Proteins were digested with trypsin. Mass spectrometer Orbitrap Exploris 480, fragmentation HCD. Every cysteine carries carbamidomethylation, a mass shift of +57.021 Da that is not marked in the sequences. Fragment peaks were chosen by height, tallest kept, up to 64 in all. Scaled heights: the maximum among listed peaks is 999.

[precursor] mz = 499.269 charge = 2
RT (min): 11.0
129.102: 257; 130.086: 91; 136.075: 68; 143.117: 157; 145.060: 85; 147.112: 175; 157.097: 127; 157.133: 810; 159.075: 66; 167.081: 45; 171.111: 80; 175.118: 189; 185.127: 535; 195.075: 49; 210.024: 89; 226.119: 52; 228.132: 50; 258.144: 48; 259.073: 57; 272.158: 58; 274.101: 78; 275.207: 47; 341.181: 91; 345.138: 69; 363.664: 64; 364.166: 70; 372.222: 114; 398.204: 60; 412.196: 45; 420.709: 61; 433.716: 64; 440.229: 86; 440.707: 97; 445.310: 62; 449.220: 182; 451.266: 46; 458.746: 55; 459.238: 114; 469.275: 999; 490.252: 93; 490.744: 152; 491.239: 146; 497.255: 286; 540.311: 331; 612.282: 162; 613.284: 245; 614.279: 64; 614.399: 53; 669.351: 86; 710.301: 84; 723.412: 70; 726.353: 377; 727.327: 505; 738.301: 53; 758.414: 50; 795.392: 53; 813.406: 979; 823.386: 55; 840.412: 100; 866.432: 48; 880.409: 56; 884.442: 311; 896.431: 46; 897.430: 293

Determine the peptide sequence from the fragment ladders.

With a charge of 2+, the precursor at m/z 499.269 amounts to 996.523 Da as a neutral molecule.

y-ion series, C-terminus onward, starting at 19.018 (water plus a proton):
y1 147.112: +128.094 = K
y3 372.222: +225.110 = a gap, perhaps P + Q
y4 469.275: +97.053 = P
y5 540.311: +71.036 = A
y6 669.351: +129.040 = E
y8 813.406: +144.055 = a gap, perhaps G + S
y9 884.442: +71.036 = A
MH+ minus the last y ion: 113.09 = L/I

The b ions, taken from the N-terminus, build up from a proton (1.007):
b2 185.127: +184.120 = a gap, perhaps A + L/I
b3 272.158: +87.031 = S

Between the cleavages of b 272.158 and y 669.351, by the precursor mass: 57.03 = G

Sequence with mass gaps: LASGEAP[225.110 Da]K. I and L are not distinguished.

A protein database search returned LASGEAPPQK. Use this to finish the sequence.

PQ accounts for the 225.110 gap (calc. 225.111).
Calculated mass 996.524 Da; observed 996.523 Da.

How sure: 0.99
Assignments: 147.112 (y1), 372.222 (y3), 469.275 (y4), 540.311 (y5), 669.351 (y6), 813.406 (y8), 884.442 (y9), 185.127 (b2), 272.158 (b3), 129.102 (y1-H2O), 130.086 (y1-NH3), 258.144 (y2-NH3), 451.266 (y4-H2O), 795.392 (y8-H2O), 398.204 (y8-H2O^2+), 866.432 (y9-H2O), 433.716 (y9-H2O^2+), 157.133 (a2), 145.060 (internal SG), 159.075 (internal AS), 226.119 (internal PQ), 274.101 (internal SGE), 345.138 (internal ASGE)